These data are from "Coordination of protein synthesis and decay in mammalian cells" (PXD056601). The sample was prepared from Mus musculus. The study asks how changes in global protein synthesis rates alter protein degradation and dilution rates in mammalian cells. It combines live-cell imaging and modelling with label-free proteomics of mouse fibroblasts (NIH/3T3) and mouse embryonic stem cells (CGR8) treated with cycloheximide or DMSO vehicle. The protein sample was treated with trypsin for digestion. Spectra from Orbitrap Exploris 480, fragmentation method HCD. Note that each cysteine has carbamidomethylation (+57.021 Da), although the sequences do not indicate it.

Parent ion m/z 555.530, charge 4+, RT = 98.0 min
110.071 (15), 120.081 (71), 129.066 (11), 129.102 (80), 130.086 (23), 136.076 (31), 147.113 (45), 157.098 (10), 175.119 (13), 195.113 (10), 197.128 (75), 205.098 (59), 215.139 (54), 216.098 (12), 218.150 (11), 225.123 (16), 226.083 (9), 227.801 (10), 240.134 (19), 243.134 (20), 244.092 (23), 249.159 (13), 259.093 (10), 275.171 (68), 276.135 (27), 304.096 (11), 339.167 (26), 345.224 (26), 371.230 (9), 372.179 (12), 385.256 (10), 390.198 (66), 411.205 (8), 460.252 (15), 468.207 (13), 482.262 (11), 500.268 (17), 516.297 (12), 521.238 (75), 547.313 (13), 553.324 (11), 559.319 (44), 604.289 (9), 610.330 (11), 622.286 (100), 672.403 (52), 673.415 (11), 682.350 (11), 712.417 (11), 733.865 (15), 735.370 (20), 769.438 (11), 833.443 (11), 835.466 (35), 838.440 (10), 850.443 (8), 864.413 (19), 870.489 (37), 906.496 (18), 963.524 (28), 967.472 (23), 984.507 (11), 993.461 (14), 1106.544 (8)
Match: ELNEEKLEKLEEITMDGAK
Confidence: very strong, 99%
PTMs: none | Monoisotopic mass: 2218.1039 Da | Share of listed intensity explained: 51% | Backbone bonds with an ion: 12 of 18 | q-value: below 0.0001
Ion assignments:
| m/z | ion |
|---|---|
| 129.066 | int(GA) |
| 129.102 | y1-H2O+ |
| 130.086 | y1-NH3+ |
| 147.113 | y1+ |
| 215.139 | a2+ |
| 216.098 | int(NE-CO) |
| 218.150 | y2+ |
| 225.123 | b2-H2O+ |
| 226.083 | int(NE-H2O) |
| 243.134 | b2+ |
| 244.092 | int(NE) |
| 259.093 | int(EE) |
| 275.171 | y3+ |
| 304.096 | int(MDG) |
| 339.167 | b3-H2O+ |
| 371.230 | int(EKL) |
| 372.179 | b6++ |
| 390.198 | y4+ |
| 468.207 | b4-H2O+ |
| 500.268 | int(EEKL) |
| 521.238 | y5+ |
| 622.286 | y6+ |
| 733.865 | b12-H2O++ |
| 735.370 | y7+ |
| 864.413 | y8+ |
| 967.472 | b8-H2O+ |
| 993.461 | y9+ |
| 1106.544 | y10+ |